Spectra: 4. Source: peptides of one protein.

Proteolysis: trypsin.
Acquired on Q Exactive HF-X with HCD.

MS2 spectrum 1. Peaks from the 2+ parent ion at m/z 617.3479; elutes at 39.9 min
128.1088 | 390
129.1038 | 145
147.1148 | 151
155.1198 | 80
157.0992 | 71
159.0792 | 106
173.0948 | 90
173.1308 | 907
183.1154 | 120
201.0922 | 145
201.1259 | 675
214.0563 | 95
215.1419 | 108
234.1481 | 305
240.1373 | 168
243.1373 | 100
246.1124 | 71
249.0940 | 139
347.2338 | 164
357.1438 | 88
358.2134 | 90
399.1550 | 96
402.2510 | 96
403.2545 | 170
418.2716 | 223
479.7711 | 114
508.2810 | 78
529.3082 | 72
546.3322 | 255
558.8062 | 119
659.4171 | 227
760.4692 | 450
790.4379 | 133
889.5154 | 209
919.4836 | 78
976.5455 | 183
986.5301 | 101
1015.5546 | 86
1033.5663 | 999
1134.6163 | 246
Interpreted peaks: 147.1148 is y1 +K; 234.1481 is y2 +S; 347.2338 is y3 +L; 418.2716 is y4 +A; 546.3322 is y5 +Q; 659.4171 is y6 +I; 760.4692 is y7 +T; 889.5154 is y8 +E; 976.5455 is y9 +S; 1033.5663 is y10 +G; 1134.6163 is y11 +T; 201.1259 is b2 +VT; 129.1038 is y1-H2O; 529.3082 is y5-NH3; 479.7711 is y9-H2O++; 1015.5546 is y10-H2O; 508.2810 is y10-H2O++; 558.8062 is y11-H2O++; 183.1154 is b2-H2O; 240.1373 is b3-H2O; 173.1308 is a2; 159.0792 is internal TG; 215.1419 is internal TI; 246.1124 is internal TGS
Top candidate: VTGSETIQALSK
Posterior probability: 0.99
Next best: none found

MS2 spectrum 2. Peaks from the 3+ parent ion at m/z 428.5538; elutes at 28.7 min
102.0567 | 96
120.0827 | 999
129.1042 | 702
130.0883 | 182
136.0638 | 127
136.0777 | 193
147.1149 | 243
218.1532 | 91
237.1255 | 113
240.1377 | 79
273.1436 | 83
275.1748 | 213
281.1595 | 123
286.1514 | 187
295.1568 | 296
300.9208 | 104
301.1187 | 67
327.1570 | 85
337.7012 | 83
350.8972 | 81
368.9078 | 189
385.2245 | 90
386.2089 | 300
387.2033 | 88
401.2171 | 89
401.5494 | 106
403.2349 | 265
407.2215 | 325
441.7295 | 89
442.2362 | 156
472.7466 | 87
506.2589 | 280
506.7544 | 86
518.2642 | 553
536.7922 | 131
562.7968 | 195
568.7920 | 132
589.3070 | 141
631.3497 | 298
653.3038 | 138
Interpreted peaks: 147.1149 is y1 +K; 218.1532 is y2 +A; 275.1748 is y3 +G; 403.2349 is y4 +Q; 518.2642 is y5 +D; 631.3497 is y6 +I; 568.7920 is y10++; 653.3038 is b5; 327.1570 is b5++; 129.1042 is y1-H2O; 130.0883 is y1-NH3; 385.2245 is y4-H2O; 386.2089 is y4-NH3; 536.7922 is y10-CH4SO++; 387.2033 is b3-H2O; 589.3070 is b5-CH4SO; 407.2215 is parent-CH4SO+++; 301.1187 is internal DQG; 102.0567 is imm(E); 120.0827 is imm(F)
Top candidate: FKETM[+15.9949]IDQGAK
Posterior probability: 0.99
Next best: none found

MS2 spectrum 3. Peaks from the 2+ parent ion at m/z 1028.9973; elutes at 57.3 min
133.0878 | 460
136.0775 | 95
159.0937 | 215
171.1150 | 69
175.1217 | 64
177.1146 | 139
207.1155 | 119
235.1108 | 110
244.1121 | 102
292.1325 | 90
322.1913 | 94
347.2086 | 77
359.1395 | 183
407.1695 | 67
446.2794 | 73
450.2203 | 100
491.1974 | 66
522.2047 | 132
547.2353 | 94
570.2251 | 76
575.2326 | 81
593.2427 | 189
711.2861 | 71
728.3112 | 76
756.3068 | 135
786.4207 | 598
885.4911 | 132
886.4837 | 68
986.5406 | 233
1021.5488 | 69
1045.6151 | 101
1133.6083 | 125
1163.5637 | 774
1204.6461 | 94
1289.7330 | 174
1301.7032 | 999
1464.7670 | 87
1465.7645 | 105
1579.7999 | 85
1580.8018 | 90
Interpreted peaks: 175.1217 is y1 +R; 347.2086 is y3 +AT; 446.2794 is y4 +V; 786.4207 is y7 +PNE; 885.4911 is y8 +V; 986.5406 is y9 +T; 1133.6083 is y10 +F; 1204.6461 is y11 +A; 1301.7032 is y12 +P; 1464.7670 is y13 +Y; 1579.7999 is y14 +D; 235.1108 is b2 +AY; 292.1325 is b3 +G; 593.2427 is b5 +WD; 756.3068 is b6 +Y; 575.2326 is b5-H2O; 207.1155 is a2; 728.3112 is a6; 171.1150 is internal VA; 244.1121 is internal GW; 359.1395 is internal GWD; 522.2047 is internal YGWD; 136.0775 is imm(Y); 159.0937 is imm(W); 1465.7645 is y13 13C; 1580.8018 is y14 13C
Top candidate: AYGWDYPAFTVPNEVATR
Posterior probability: 0.90
Next best: none found

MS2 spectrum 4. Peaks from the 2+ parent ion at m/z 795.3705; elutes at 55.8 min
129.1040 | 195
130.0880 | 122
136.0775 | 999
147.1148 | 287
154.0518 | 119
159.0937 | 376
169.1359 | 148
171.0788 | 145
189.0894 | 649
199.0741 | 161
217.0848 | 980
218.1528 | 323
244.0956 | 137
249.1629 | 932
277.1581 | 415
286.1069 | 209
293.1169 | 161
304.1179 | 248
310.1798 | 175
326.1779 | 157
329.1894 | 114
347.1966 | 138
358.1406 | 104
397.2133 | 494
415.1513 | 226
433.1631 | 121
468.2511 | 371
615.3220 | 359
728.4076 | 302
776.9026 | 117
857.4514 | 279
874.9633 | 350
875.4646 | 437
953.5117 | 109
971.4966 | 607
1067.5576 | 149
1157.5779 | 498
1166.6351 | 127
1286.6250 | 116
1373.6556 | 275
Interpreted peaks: 147.1148 is y1 +K; 310.1798 is y2 +Y; 397.2133 is y3 +S; 468.2511 is y4 +A; 615.3220 is y5 +F; 728.4076 is y6 +L; 857.4514 is y7 +E; 971.4966 is y8 +N; 1157.5779 is y9 +W; 1286.6250 is y10 +E; 1373.6556 is y11 +S; 217.0848 is b2 +SE; 304.1179 is b3 +S; 433.1631 is b4 +E; 129.1040 is y1-H2O; 130.0880 is y1-NH3; 199.0741 is b2-H2O; 286.1069 is b3-H2O; 415.1513 is b4-H2O; 189.0894 is a2; 244.0956 is internal NE; 136.0775 is imm(Y); 159.0937 is imm(W)
Top candidate: SESEWNELFASYK
Posterior probability: 0.99
Next best: none found
Likely interfering peptide: IYENNPVEAWVNHDQLLEAK (3+, m/z 794.74): 218.1528 is y2; 277.1581 is b2; 347.1966 is y3; 953.5117 is y8; 1067.5576 is y9; 1166.6351 is y10

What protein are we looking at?
Transketolase (tkt, A0AAW8R8E8, Carnobacterium divergens).

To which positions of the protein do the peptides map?
AYGWDYPAFTVPNEVATR (277-294), FKETMIDQGAK (295-305), SESEWNELFASYK (306-318), VTGSETIQALSK (357-368).

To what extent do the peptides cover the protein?
The coverage comes to 54 of 663 residues, or 8%.